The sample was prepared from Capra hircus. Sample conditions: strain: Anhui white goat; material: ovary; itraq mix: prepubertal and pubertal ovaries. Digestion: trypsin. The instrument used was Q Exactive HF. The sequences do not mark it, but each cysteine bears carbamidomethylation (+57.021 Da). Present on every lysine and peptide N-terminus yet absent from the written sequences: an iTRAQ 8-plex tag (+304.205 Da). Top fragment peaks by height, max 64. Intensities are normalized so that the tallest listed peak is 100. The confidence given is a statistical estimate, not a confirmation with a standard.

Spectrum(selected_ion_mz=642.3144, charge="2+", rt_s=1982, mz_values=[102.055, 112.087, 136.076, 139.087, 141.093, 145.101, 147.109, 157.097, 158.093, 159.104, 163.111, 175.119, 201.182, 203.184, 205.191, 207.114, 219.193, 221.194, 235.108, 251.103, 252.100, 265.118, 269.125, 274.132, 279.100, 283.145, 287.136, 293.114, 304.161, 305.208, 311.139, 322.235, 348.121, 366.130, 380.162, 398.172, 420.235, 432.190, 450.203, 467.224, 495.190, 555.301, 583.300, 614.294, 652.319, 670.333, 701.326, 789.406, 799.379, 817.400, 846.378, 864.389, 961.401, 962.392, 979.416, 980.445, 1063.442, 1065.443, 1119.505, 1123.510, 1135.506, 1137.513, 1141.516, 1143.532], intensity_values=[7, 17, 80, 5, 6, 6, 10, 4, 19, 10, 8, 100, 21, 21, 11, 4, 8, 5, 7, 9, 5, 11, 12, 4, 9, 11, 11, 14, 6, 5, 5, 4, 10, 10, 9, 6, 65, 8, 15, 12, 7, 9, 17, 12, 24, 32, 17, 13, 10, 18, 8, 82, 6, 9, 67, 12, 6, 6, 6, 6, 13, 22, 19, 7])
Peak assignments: 175.12 -> y1 +R; 304.16 -> y2 +E; 467.22 -> y3 +Y; 614.29 -> y4 +F; 701.33 -> y5 +S; 864.39 -> y6 +Y; 420.24 -> b1 +D; 583.30 -> b2 +Y; 670.33 -> b3 +S; 817.40 -> b4 +F; 158.09 -> y1-NH3; 287.14 -> y2-NH3; 450.20 -> y3-NH3; 846.38 -> y6-H2O; 652.32 -> b3-H2O; 555.30 -> a2; 789.41 -> a4; 207.11 -> SF-CO internal; 235.11 -> SF internal; 251.10 -> YS internal; 265.12 -> YE-CO internal; 283.15 -> FY-CO internal; 293.11 -> YE internal; 311.14 -> FY internal; 380.16 -> YSF-H2O internal; 398.17 -> YSF internal; 102.06 -> imm E; 112.09 -> imm R-NH3; 136.08 -> imm Y
Top candidate: DYSFYER
Confidence: 0.99
Modified residues: only the fixed ones
Elemental formula: C52[13C]7H82N13[15N]O18
Mass error: +0.4 ppm
Backbone bonds with an ion: 6 of 6
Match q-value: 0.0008
Protein match: RNA-binding protein 15 (RBM15, A0A8C2RSJ6)
Location: 333-339
Protein's organism: Capra hircus
Observed mass: 1282.614 Da